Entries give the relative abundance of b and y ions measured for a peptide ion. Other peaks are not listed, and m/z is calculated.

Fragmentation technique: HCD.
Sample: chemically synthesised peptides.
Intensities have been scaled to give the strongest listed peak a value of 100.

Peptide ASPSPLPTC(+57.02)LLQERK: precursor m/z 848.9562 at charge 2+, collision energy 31
> 147.113(2%) y1
> 159.076(2%) b2
> 256.129(4%) b3
> 303.214(6%) y2
> 343.161(8%) b4
> 432.257(3%) y3
> 440.214(3%) b5
> 524.284(1%) y8(2+)
> 553.298(7%) b6
> 560.315(6%) y4
> 572.811(59%) y9(2+)
> 629.353(5%) y10(2+)
> 673.399(5%) y5
> 677.879(62%) y11(2+)
> 721.395(11%) y12(2+)
> 769.922(74%) y13(2+)
> 786.483(3%) y6
> 813.438(10%) y14(2+)
> 946.514(5%) y7
> 1047.562(6%) y8
> 1144.614(100%) y9
> 1257.698(7%) y10
> 1354.751(38%) y11
> 1441.783(8%) y12
> 1538.836(3%) y13

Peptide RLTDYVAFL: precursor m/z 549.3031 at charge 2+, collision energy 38
> 132.102(20%) y1
> 270.192(1%) b2
> 279.170(37%) y2
> 371.240(2%) b3
> 486.267(82%) b4
> 649.330(92%) b5
> 748.399(75%) b6
> 819.436(100%) b7
> 966.504(11%) b8

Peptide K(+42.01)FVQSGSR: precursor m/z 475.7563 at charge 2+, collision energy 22
> 175.119(1%) y1
> 262.151(1%) y2
> 317.169(1%) y6(2+)
> 318.181(50%) b2
> 319.172(11%) y3
> 406.204(29%) y4
> 417.250(28%) b3
> 534.263(51%) y5
> 545.308(9%) b4
> 632.340(4%) b5
> 633.331(100%) y6
> 780.400(25%) y7

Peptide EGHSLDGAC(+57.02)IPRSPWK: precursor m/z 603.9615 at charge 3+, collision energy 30
> 147.113(70%) y1
> 324.130(35%) b3
> 385.719(10%) y6(2+)
> 411.162(10%) b4
> 464.185(5%) b9(2+)
> 524.246(10%) b5
> 586.306(55%) y10(2+)
> 643.819(45%) y11(2+)
> 690.820(5%) b13(2+)
> 700.361(25%) y12(2+)
> 739.346(10%) b14(2+)
> 743.877(75%) y13(2+)
> 770.431(100%) y6
> 832.386(20%) b15(2+)
> 883.515(10%) y7
> 927.362(20%) b9

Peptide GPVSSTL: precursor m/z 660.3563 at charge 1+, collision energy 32
> 132.102(2%) y1
> 155.081(100%) b2
> 233.150(38%) y2
> 254.150(62%) b3
> 320.182(5%) y3
> 341.182(64%) b4
> 428.214(19%) b5
> 529.262(11%) b6
> 603.335(5%) y6

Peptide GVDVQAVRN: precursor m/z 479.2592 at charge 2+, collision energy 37
> 133.061(5%) y1
> 157.097(54%) b2
> 272.124(84%) b3
> 289.162(23%) y2
> 388.230(15%) y3
> 459.267(65%) y4
> 570.288(47%) b6
> 587.326(100%) y5
> 686.394(41%) y6
> 801.421(71%) y7

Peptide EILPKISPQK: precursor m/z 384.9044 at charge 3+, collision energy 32
> 147.113(18%) y1
> 186.616(4%) y3(2+)
> 243.134(1%) b2
> 275.171(7%) y2
> 350.721(16%) y6(2+)
> 372.224(66%) y3
> 399.248(100%) y7(2+)
> 455.790(12%) y8(2+)
> 459.256(41%) y4
> 572.340(56%) y5
> 700.435(42%) y6
> 797.488(16%) y7

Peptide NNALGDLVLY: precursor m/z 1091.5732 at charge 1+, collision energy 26
> 229.093(20%) b2
> 295.165(5%) y2
> 300.130(64%) b3
> 394.234(2%) y3
> 413.214(42%) b4
> 470.236(8%) b5
> 507.318(1%) y4
> 585.263(55%) b6
> 679.366(4%) y6
> 698.347(74%) b7
> 792.450(8%) y7
> 797.415(100%) b8
> 863.487(4%) y8
> 910.499(31%) b9

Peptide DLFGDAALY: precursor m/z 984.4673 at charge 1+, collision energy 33
> 182.081(6%) y1
> 229.118(59%) b2
> 295.165(22%) y2
> 376.187(31%) b3
> 433.208(33%) b4
> 548.235(31%) b5
> 619.272(64%) b6
> 690.309(100%) b7
> 803.393(10%) b8